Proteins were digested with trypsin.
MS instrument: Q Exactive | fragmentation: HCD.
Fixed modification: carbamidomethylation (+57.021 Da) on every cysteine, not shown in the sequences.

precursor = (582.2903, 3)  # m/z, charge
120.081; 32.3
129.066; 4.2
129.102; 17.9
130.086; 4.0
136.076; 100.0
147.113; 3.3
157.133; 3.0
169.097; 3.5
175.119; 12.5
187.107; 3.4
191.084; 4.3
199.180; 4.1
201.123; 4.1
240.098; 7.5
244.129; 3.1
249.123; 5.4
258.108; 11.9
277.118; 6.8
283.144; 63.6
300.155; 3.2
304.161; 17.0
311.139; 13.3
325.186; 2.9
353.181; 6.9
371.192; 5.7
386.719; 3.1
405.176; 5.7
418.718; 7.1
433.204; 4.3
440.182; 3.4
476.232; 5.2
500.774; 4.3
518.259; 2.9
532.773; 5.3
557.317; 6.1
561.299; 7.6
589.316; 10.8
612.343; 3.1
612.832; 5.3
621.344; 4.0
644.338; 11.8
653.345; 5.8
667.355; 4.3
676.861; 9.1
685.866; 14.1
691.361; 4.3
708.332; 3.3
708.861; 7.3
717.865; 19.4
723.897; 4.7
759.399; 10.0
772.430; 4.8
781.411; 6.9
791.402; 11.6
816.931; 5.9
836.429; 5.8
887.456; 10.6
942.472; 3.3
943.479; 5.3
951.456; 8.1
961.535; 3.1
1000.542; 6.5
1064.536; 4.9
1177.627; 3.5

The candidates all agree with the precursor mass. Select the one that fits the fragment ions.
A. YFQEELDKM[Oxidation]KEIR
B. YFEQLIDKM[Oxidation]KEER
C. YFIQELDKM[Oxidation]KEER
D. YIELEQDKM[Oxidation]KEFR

The answer is B. Series b and y, matched ions: 6 for A, 18 for B, 14 for C and 2 for D.

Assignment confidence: almost certain, 99%
Matched peaks: imm(F) at 120.081, imm(Y) at 136.076, y1 at 175.119, int. EQ-H2O at 240.098, int. DK at 244.129, int. FE-CO at 249.123, int. EQ at 258.108, int. FE at 277.118, a2 at 283.144, y2 at 304.161, b2 at 311.139, int. EQL-H2O at 353.181, int. EQL at 371.192, y6-CH4SO++ at 386.719, int. FEQ at 405.176, y6++ at 418.718, y3 at 433.204, b3 at 440.182, y7++ at 476.232, y8-CH4SO++ at 500.774, int. FEQL at 518.259, y8++ at 532.773, y9-CH4SO++ at 557.317, y4 at 561.299, y9++ at 589.316, y10-CH4SO++ at 621.344, y10-H2O++ at 644.338, y10++ at 653.345, y11-CH4SO++ at 685.866, y5 at 708.332, y11-H2O++ at 708.861, y11++ at 717.865, y12-CH4SO++ at 759.399, y6-CH4SO at 772.430, y12++ at 791.402, y6 at 836.429, y7-CH4SO at 887.456, y7 at 951.456, y8-CH4SO at 1000.542, y8 at 1064.536, y9 at 1177.627